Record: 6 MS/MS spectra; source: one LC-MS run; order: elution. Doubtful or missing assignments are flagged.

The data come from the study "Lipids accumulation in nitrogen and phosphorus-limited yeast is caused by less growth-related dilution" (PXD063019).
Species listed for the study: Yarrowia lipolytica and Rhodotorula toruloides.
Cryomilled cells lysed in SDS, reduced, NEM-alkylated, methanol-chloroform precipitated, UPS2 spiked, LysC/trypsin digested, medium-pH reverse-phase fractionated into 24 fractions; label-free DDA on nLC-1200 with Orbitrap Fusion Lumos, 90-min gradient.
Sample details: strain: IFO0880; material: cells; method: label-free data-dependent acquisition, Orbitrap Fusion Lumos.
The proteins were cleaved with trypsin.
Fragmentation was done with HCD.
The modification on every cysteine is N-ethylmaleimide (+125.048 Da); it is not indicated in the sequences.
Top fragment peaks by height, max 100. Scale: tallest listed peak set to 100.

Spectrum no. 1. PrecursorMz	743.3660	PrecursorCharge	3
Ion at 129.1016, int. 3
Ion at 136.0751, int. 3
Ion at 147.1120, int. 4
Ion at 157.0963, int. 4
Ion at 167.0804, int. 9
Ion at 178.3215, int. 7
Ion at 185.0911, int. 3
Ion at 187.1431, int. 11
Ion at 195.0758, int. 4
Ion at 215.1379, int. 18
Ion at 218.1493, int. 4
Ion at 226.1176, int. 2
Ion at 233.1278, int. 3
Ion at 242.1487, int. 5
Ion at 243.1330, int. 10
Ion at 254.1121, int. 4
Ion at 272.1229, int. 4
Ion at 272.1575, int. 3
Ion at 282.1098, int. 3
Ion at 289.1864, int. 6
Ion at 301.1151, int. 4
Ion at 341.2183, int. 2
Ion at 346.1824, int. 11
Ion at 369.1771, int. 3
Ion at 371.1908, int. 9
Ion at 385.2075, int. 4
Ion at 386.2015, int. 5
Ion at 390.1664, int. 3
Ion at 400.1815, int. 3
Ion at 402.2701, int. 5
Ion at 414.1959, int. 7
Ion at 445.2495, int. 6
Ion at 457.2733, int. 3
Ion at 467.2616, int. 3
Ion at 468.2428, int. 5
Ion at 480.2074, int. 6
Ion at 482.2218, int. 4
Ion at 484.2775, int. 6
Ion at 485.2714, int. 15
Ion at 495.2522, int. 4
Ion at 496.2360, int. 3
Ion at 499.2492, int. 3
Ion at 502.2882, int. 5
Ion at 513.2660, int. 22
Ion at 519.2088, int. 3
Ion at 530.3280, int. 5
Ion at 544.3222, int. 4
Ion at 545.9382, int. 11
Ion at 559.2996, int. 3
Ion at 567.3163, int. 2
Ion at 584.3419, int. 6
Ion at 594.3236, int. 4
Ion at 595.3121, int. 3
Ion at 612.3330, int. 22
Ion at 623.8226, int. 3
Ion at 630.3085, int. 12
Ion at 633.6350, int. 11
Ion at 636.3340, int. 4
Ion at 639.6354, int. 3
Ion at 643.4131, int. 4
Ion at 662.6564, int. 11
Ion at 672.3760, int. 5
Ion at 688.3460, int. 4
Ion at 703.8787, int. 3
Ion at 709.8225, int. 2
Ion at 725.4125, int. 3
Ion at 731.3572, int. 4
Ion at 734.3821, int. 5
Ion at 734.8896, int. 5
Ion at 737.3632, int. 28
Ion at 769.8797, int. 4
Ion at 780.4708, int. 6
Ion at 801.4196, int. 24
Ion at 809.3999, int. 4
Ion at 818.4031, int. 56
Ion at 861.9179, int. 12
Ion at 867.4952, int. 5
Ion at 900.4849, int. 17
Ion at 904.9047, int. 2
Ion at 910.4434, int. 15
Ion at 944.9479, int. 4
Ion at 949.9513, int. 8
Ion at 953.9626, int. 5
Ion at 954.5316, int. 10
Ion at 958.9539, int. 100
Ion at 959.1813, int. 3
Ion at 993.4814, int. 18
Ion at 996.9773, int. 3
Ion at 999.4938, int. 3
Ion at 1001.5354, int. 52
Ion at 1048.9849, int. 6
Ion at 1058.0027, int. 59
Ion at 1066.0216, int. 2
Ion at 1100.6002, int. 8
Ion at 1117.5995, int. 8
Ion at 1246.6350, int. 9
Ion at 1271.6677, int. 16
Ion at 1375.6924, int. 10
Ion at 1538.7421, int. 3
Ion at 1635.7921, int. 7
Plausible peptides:
#1 IEPS(-18.01)PSPYEEYSSHLQLAAK [highly likely, 85%]
Modifications: dehydration on S4
Protein match: Small ribosomal subunit protein uS5 (FGENESH: predicted gene_3.548, A0A061AXW8)
Position in protein: 236-255
Measured neutral mass: 2227.076 Da
Stretches of unproven order: none
Peak annotations: y1-H2O 129.1016; imm. Y 136.0751; y1 147.1120; a2 215.1379; y2 218.1493; b2 243.1330; S(-18.01)PS internal 254.1121; y3-NH3 272.1575; y3 289.1864; PYE internal 390.1664; y4 402.2701; PYEE internal 519.2088; y5 530.3280; y10++ 559.2996; y11++ 623.8226; y17+++ 630.3085; y6 643.4131; y18+++ 662.6564; y12++ 688.3460; p-H2O+++ 737.3632; y13++ 769.8797; y7 780.4708; y14-H2O++ 809.3999; y14++ 818.4031; y15++ 861.9179; y8 867.4952; b16-H2O++ 904.9047; y16++ 910.4434; y17++ 944.9479; y9 954.5316; y18++ 993.4814; b18-H2O++ 996.9773; y19++ 1058.0027; y10 1117.5995; y11 1246.6350; y12 1375.6924; y13 1538.7421; y14 1635.7921

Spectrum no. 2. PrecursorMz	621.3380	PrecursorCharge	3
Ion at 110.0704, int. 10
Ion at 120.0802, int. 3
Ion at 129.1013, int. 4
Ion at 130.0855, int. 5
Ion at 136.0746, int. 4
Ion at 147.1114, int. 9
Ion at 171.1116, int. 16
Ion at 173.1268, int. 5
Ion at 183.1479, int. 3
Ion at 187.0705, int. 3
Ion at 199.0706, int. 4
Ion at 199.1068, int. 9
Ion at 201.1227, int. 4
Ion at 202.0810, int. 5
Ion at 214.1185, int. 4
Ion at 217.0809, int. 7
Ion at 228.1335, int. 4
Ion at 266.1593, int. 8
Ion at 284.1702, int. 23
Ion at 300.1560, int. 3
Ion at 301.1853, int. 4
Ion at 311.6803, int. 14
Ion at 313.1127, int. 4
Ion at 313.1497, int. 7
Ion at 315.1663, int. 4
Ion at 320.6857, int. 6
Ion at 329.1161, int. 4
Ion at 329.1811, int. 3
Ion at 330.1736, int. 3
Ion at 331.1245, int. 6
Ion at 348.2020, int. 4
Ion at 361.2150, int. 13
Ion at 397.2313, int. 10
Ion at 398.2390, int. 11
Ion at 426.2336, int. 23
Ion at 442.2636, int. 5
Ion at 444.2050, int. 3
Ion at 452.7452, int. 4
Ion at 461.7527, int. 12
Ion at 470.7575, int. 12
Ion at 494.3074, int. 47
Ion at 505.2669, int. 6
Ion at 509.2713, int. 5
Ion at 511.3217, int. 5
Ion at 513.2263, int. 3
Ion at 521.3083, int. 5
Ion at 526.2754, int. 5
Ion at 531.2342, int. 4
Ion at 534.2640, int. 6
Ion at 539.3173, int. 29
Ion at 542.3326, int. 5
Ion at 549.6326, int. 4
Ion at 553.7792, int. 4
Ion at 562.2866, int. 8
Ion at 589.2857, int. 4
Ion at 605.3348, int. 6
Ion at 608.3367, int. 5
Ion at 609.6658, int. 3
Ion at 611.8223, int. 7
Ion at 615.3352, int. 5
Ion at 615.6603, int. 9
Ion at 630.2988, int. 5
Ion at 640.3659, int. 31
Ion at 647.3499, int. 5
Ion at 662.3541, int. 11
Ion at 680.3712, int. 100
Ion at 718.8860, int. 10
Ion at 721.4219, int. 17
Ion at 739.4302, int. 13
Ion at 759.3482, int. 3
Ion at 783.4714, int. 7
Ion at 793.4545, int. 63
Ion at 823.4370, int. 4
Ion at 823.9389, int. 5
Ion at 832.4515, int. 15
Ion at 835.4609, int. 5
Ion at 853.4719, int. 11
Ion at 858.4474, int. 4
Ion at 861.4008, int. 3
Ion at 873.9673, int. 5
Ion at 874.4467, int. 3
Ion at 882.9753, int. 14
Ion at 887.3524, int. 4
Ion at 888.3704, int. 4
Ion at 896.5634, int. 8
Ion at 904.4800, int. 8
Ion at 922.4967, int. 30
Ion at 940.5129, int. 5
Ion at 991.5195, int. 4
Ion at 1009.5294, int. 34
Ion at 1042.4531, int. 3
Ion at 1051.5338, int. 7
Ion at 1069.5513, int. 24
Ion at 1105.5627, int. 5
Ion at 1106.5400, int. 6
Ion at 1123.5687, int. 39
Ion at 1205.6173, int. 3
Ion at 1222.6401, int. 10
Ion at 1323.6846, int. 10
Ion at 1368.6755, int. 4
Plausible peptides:
#1 PTGGILTVNSELGEPIHK [almost certain, 99%]
Modifications: none
Measured neutral mass: 1860.992 Da
Stretches of unproven order: G13-E14, P15-I16
Peak annotations: imm. H 110.0704; y1-H2O 129.1013; y1-NH3 130.0855; y1 147.1114; a2 171.1116; TV-CO internal 173.1268; GE internal 187.0705; SE-H2O internal 199.0706; b2 199.1068; TV internal 201.1227; NS internal 202.0810; VN internal 214.1185; SE internal 217.0809; a3 228.1335; y2-H2O 266.1593; y2 284.1702; ELG internal 300.1560; NSE-H2O internal 313.1127; b4 313.1497; TVN internal 315.1663; TGGI internal 329.1811; NSE internal 331.1245; PIH internal 348.2020; y7++ 397.2313; a5 398.2390; b5 426.2336; NSEL internal 444.2050; y8-H2O++ 452.7452; y8++ 461.7527; y4 494.3074; y9++ 505.2669; a6 511.3217; b6-H2O 521.3083; b6 539.3173; y10-NH3++ 553.7792; y10++ 562.2866; y5-H2O 605.3348; y11++ 611.8223; p-H2O+++ 615.3352; p-NH3+++ 615.6603; b7 640.3659; y12++ 662.3541; y6 680.3712; y13++ 718.8860; b8-H2O 721.4219; b8 739.4302; y7 793.4545; y16-NH3++ 823.9389; y16++ 832.4515; b9-H2O 835.4609; b9 853.4719; b17++ 858.4474; y17-H2O++ 873.9673; y17++ 882.9753; y8-H2O 904.4800; y8 922.4967; b10 940.5129; y9-H2O 991.5195; y9 1009.5294; b11-H2O 1051.5338; b11 1069.5513; y10-H2O 1105.5627; y10-NH3 1106.5400; y10 1123.5687; y11-NH3 1205.6173; y11 1222.6401; y12 1323.6846

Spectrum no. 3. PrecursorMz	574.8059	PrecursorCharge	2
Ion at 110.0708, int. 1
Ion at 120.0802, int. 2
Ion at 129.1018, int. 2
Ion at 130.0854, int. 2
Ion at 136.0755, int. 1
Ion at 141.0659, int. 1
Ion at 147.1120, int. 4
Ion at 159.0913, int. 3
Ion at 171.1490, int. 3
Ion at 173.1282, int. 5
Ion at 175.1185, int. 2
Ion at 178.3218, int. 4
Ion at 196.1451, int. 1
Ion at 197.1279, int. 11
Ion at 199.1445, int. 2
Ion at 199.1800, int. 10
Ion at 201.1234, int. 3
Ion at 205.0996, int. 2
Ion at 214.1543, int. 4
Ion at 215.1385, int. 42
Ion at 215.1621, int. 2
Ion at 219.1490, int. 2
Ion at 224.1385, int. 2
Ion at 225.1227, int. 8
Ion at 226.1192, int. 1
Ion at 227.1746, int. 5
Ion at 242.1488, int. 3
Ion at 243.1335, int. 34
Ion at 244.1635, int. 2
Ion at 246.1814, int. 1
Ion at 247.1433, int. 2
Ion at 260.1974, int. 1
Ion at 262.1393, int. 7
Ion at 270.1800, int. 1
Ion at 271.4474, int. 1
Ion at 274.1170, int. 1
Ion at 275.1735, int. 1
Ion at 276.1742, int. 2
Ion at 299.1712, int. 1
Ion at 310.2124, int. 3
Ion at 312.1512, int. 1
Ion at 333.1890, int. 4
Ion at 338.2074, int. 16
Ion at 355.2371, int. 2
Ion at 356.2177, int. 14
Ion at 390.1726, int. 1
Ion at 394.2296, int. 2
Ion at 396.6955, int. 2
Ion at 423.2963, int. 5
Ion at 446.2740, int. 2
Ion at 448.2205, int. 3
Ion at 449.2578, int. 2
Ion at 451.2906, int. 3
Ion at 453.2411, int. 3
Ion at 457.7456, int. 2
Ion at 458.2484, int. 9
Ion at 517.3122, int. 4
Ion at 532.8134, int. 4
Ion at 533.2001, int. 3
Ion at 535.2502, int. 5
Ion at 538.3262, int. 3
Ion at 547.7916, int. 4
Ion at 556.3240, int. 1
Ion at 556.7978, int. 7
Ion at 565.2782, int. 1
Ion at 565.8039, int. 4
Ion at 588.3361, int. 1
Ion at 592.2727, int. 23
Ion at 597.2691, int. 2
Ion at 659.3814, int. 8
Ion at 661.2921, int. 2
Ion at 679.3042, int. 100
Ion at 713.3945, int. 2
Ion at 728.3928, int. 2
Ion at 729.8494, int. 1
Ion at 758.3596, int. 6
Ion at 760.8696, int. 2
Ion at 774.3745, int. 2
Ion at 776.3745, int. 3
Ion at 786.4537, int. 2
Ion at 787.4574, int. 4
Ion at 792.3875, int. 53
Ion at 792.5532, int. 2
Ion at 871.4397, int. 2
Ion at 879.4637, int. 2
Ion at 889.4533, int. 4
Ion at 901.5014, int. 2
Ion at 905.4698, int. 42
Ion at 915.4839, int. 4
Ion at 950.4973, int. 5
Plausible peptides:
#1 ELLISGSWDK selected as M+1 [almost certain, 99%]
Modifications: none
Measured neutral mass: 1147.597 Da (M+1 peak)
Stretches of unproven order: E1-L2
Peak annotations: y1-H2O 129.1018; y1-NH3 130.0854; y1 147.1120; imm. W 159.0913; IS-CO internal 173.1282; LL-CO internal 199.1800; IS internal 201.1234; a2 215.1385; b2-H2O 225.1227; LL internal 227.1746; b2 243.1335; y2 262.1393; SW internal 274.1170; b3-H2O 338.2074; b3 356.2177; y7++ 396.6955; y3 448.2205; b4-H2O 451.2906; y8++ 453.2411; y4 535.2502; b5-H2O 538.3262; y5 592.2727; y6-H2O 661.2921; y6 679.3042; y7-H2O 774.3745; y7 792.3875; y8 905.4698

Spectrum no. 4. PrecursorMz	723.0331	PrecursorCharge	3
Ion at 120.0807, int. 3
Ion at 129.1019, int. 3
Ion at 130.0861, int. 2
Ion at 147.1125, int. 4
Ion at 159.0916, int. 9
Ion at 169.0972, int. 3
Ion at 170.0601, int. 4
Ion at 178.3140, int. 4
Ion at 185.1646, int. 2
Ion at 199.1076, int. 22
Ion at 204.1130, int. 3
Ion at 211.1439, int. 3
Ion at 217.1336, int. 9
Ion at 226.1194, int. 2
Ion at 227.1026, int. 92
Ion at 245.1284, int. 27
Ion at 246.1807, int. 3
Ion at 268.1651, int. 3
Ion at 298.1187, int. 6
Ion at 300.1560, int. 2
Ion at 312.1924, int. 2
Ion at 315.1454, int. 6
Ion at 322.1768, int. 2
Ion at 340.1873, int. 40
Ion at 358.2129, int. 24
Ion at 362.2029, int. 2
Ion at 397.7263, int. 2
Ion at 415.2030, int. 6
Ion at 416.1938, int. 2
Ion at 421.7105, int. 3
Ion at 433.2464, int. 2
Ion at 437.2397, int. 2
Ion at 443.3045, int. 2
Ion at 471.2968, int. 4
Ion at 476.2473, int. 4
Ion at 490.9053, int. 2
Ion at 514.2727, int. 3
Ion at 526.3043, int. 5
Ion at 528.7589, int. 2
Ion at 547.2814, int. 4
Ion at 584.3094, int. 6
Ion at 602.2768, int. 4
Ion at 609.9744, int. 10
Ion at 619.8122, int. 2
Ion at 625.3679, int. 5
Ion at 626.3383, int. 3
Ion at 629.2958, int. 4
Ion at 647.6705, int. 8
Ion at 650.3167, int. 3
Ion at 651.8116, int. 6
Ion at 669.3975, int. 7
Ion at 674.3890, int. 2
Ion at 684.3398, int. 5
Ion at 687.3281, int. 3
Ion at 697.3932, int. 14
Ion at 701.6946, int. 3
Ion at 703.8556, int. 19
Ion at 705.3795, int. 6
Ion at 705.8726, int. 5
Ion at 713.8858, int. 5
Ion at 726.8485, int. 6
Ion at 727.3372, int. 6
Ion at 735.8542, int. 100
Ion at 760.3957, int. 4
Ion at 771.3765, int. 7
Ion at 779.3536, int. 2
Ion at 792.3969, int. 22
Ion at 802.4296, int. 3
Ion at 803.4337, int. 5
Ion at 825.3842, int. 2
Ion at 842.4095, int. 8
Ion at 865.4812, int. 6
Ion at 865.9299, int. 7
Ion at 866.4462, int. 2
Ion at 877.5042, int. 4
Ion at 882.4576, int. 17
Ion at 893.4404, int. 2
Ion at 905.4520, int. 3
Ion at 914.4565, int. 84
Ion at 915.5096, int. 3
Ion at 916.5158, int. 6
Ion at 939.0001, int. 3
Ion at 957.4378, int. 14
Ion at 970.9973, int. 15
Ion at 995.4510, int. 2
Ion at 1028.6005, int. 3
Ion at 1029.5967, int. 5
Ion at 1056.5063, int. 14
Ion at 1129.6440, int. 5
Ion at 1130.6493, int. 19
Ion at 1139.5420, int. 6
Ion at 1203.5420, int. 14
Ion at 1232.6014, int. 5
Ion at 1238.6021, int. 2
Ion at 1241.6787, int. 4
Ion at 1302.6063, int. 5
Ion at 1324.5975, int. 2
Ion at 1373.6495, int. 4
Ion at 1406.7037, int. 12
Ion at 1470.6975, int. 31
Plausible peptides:
#1 PELPFLPAVM(+15.99)VDASHANSQK [almost certain, 99%]
Modifications: oxidation on M10
Measured neutral mass: 2166.077 Da
Stretches of unproven order: P1-E2, S18-Q19
Peak annotations: imm. F 120.0807; y1-H2O 129.1019; y1-NH3 130.0861; y1 147.1125; PA internal 169.0972; a2 199.1076; LP internal 211.1439; PF-CO internal 217.1336; b2 227.1026; PF internal 245.1284; PAV internal 268.1651; a3 312.1924; b3-H2O 322.1768; b3 340.1873; LPF internal 358.2129; y3 362.2029; PAVM(+15.99) internal 415.2030; y8++ 421.7105; b4 437.2397; LPFL internal 471.2968; y4 476.2473; PAVM(+15.99)V internal 514.2727; PFLPA internal 526.3043; y10++ 528.7589; y5 547.2814; b5 584.3094; y11++ 602.2768; y17+++ 609.9744; y12-CH4SO++ 619.8122; PFLPAV internal 625.3679; PAVM(+15.99)VD internal 629.2958; y18+++ 647.6705; y12++ 651.8116; a6 669.3975; y6 684.3398; y13++ 687.3281; b6 697.3932; y14-CH4SO++ 703.8556; y14-H2O++ 726.8485; y14-NH3++ 727.3372; y14++ 735.8542; y15-CH4SO++ 760.3957; y7 771.3765; y15++ 792.3969; y8-NH3 825.3842; y8 842.4095; b8 865.4812; y16++ 865.9299; y17-CH4SO++ 882.4576; y17-H2O++ 905.4520; y17++ 914.4565; y18-CH4SO++ 939.0001; y9 957.4378; y18++ 970.9973; y10 1056.5063; y11-CH4SO 1139.5420; y11 1203.5420; y12 1302.6063; y13 1373.6495; y14-CH4SO 1406.7037; y14 1470.6975

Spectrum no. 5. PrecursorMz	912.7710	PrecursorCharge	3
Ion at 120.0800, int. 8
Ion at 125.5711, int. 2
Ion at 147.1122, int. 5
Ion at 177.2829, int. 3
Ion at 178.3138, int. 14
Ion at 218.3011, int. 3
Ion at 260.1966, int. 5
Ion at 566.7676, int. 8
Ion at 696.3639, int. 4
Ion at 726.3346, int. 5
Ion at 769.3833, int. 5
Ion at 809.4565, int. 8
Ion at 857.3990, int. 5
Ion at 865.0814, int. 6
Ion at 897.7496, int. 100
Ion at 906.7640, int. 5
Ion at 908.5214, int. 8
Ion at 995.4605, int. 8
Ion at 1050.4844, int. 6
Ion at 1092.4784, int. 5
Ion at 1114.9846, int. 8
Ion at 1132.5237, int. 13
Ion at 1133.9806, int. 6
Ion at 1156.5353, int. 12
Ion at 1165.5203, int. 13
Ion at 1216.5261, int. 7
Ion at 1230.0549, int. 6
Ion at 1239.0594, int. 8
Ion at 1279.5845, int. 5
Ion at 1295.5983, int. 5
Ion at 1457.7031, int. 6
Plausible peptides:
#1 LVRPEVDVM(+15.99)CTAFHDNEETFLK selected as M+2 [highly likely, 90%]
Modifications: oxidation on M9
Protein match: Albumin (ALB, P02768)
Position in protein: 139-160
Measured neutral mass: 2735.291 Da (M+2 peak)
Stretches of unproven order: L1-D7, M9-C10, T11-A12, D15-F20
Peak annotations: imm. F 120.0800; y1 147.1122; y2 260.1966; y9++ 566.7676; y12++ 726.3346; b7 809.4565; b8 908.5214; y8 995.4605; y9 1132.5237; y10 1279.5845

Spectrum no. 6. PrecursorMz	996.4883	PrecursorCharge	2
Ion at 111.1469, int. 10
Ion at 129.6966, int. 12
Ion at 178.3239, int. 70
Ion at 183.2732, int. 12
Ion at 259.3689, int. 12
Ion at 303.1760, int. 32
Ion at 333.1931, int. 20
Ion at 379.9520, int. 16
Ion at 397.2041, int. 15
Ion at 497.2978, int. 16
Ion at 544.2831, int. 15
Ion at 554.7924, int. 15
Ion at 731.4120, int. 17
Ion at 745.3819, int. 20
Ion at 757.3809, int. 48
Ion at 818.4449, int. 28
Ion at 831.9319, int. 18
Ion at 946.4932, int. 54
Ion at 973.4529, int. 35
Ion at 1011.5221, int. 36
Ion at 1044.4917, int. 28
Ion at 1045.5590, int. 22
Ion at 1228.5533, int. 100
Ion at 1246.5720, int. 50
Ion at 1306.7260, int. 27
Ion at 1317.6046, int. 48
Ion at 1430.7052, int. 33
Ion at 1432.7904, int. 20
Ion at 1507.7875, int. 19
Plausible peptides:
#1 DVVTFLAW(+15.99)ASEPELDQR [about even, 40%]
Measured neutral mass: 1990.962 Da
Peak annotations: y2 303.1760; b4-H2O 397.2041; y6 757.3809; y8 973.4529; y9 1044.4917; y10-H2O 1228.5533; y10 1246.5720; y11 1317.6046